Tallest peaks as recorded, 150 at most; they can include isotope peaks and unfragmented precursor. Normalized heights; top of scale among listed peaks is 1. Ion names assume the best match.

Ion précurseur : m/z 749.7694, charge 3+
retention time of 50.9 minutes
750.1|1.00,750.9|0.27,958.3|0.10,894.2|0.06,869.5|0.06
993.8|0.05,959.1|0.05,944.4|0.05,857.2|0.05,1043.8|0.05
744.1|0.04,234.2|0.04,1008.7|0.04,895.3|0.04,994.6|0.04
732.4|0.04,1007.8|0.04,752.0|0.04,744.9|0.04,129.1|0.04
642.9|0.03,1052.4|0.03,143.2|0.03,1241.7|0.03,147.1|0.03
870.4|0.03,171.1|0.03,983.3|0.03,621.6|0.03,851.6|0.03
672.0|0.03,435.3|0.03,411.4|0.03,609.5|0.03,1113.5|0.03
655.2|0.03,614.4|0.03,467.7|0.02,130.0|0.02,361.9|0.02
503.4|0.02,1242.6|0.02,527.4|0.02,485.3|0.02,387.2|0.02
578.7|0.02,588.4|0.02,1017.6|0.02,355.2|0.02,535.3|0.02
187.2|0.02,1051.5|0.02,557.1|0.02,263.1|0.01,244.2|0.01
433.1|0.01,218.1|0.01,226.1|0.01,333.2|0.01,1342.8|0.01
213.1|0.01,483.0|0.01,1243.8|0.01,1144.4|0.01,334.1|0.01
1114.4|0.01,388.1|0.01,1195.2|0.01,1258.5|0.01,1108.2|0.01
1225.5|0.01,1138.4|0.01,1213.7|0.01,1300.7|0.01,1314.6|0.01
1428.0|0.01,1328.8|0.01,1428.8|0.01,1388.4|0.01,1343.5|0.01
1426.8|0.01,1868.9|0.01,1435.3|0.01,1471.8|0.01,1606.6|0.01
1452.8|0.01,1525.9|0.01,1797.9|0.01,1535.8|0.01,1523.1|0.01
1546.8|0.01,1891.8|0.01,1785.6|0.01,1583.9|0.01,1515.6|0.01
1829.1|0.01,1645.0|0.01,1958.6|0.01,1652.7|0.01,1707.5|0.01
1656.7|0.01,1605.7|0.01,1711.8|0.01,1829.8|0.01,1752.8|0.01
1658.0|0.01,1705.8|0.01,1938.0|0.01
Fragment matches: y1 +K at 147.1 | y2 +S at 234.2 | y3 +V at 333.2 | y11^2 at 621.6 | y13 +LA at 1426.8 | y14 +V at 1525.9 | y16^2 +VL at 869.5 | y18^3 +PQ at 655.2 | y19^2 +A at 1017.6 | b3^2 +GRA at 143.2 | b6 +PQV at 609.5 | b7^2 +L at 361.9 | b8^2 +V at 411.4 | b9^2 +L at 467.7 | b10^2 +A at 503.4 | b17^2 at 894.2 | b18^2 +Q at 958.3 | b19^2 +V at 1007.8 | b20^2 +S at 1051.5 | y1-H2O at 129.1 | b14-NH3 at 1471.8 | prec-H2O^3 at 744.1
Leading candidate: GRAPQVLVLAPTRELANQVSK 0.99
Explained intensity: 21%; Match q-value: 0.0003; Protein's organism: Homo sapiens; Precursor neutral mass: 2246.286 Da

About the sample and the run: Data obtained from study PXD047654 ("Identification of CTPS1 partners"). The sample was prepared from Homo sapiens. Recorded for this sample: strain: HEK293T; material: cells; extract: GFP-Trap immunoprecipitate, on-bead tryptic digest. Digested with trypsin. Instrument: Orbitrap Fusion; fragmentation: HCD. Fragments were measured at unit resolution, so match them within 0.5 m/z.